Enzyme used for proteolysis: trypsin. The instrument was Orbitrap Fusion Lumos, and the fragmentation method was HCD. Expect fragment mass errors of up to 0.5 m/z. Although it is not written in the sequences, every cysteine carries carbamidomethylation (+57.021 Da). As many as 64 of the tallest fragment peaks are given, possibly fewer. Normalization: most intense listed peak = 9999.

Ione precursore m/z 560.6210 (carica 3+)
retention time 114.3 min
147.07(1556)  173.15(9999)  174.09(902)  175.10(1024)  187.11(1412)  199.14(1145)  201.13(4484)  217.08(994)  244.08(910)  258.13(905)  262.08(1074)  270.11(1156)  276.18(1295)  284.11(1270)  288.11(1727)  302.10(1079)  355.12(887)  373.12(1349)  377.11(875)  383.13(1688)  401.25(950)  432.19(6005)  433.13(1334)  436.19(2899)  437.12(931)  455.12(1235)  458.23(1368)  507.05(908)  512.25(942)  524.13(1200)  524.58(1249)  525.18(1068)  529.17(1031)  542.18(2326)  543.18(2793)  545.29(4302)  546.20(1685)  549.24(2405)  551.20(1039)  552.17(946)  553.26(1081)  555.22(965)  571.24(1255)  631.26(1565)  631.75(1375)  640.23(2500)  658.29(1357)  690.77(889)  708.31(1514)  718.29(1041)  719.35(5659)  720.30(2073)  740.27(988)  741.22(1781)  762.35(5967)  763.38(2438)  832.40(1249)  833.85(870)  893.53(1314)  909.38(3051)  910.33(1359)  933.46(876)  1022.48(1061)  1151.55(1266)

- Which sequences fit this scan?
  {"SITVQELM[Oxidation]GCLGVTR": 0.99}

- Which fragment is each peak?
  a(2) = 173.15, y(1) = 175.10, b(2) = 201.13, y(2)-18 = 258.13, y(2) = 276.18, b(3)-18 = 284.11, b(3) = 302.10, b(4) = 401.25, y(4) = 432.19, y(4) isotope = 433.13, y(8)^2 = 455.12, b(5)-17 or y(9)^2 = 512.25, b(5) = 529.17, y(5) = 545.29, y(5) isotope = 546.20, y(11)^2 or b(6)-18 = 640.23, b(6) = 658.29, y(13)^2 = 740.27, y(7) = 762.35, y(7) isotope = 763.38, y(8) = 909.38, y(8) isotope = 910.33, y(9) = 1022.48, y(10) = 1151.55